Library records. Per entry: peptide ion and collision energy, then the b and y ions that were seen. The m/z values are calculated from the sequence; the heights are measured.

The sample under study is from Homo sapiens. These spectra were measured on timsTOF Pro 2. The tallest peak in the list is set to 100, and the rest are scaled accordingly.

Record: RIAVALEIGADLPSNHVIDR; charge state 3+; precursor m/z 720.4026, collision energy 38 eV
320.18;55 <y5++>
377.23;72 <b7++>
403.23;35 <y3>
462.29;46 <b9++>
469.25;100 <y8++>
502.30;44 <y4>
511.34;27 <b5>
525.79;39 <y9++>
624.42;38 <b6>
639.36;65 <y5>
647.33;83 <y12++>
703.87;52 <y13++>
753.40;43 <y6>
753.46;92 <b7>
829.45;44 <b16++>
840.43;25 <y7>
866.55;33 <b8>
878.99;53 <b17++>
923.57;44 <b9>
937.48;84 <y8>
994.60;51 <b10>
1050.57;4 <y9>
1109.63;44 <b11>
1165.60;33 <y10>
1222.72;30 <b12>
1236.63;41 <y11>
1293.65;40 <y12>
1406.74;8 <y13>

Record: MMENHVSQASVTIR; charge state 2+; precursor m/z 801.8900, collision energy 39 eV
389.25;87 <y3>
643.23;65 <b5>
742.30;100 <b6>
1097.61;32 <y10>
1211.65;51 <y11>

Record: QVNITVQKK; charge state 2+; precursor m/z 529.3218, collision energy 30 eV
228.13;17 <b2>
275.21;25 <y2>
342.18;47 <b3>
403.27;48 <y3>
455.26;35 <b4>
502.33;100 <y4>
603.38;43 <y5>
716.47;35 <y6>
830.51;72 <y7>
929.58;20 <y8>

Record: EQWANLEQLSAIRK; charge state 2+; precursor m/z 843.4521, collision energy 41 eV
444.19;100 <b3>
574.37;70 <y5>
629.27;68 <b5>
742.35;61 <b6>
944.55;31 <y8>
1057.64;60 <y9>
1112.54;77 <b9>
1171.68;88 <y10>
1242.72;65 <y11>

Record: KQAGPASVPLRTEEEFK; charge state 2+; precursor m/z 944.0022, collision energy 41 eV
328.20;71 <b3>
552.27;44 <y4>
1148.59;100 <y9>
1247.66;32 <y10>
1334.70;96 <y11>

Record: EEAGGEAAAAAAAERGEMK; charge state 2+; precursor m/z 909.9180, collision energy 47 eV
444.17;64 <b5>
573.22;100 <b6>
620.32;61 <y5>
715.29;79 <b8>
786.33;46 <b9>
891.44;31 <y8>
928.40;51 <b11>
962.47;29 <y9>
1033.51;67 <y10>
1104.55;25 <y11>
1175.58;68 <y12>
1246.62;29 <y13>
1355.62;7 <b15>

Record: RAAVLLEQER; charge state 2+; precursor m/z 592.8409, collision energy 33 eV
299.18;100 <b3>
432.22;56 <y3>
511.34;77 <b5>
561.26;77 <y4>
624.42;73 <b6>
674.35;67 <y5>
753.46;76 <b7>
787.43;39 <y6>
881.52;53 <b8>
957.54;50 <y8>
1010.56;23 <b9>
1028.57;39 <y9>

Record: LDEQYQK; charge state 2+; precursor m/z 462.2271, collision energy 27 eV
275.17;38 <y2>
358.16;42 <b3>
438.23;39 <y3>
486.22;19 <b4>
566.29;24 <y4>
649.28;20 <b5>
695.34;65 <y5>
810.36;100 <y6>

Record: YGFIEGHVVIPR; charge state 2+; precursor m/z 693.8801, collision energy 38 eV
272.17;41 <y2>
368.16;57 <b3>
385.26;95 <y3>
481.24;44 <b4>
484.32;69 <y4>
583.39;100 <y5>
610.29;41 <b5>
667.31;44 <b6>
720.45;13 <y6>
777.47;55 <y7>
804.37;53 <b7>
903.44;24 <b8>
906.52;78 <y8>
1002.50;39 <b9>
1019.60;50 <y9>
1115.59;55 <b10>

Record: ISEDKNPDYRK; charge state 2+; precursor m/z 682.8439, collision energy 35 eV
330.17;100 <b3>
445.19;67 <b4>
466.28;59 <y3>
573.29;54 <b5>
581.30;88 <y4>
678.36;80 <y5>
687.33;37 <b6>
792.40;47 <y6>
899.41;50 <b8>
920.49;48 <y7>
1035.52;32 <y8>
1164.56;34 <y9>

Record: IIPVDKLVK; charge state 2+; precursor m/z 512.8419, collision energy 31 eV
227.18;11 <b2>
487.36;21 <y4>
602.39;30 <y5>
666.42;14 <b6>
701.46;17 <y6>
779.50;8 <b7>
798.51;100 <y7>
911.59;7 <y8>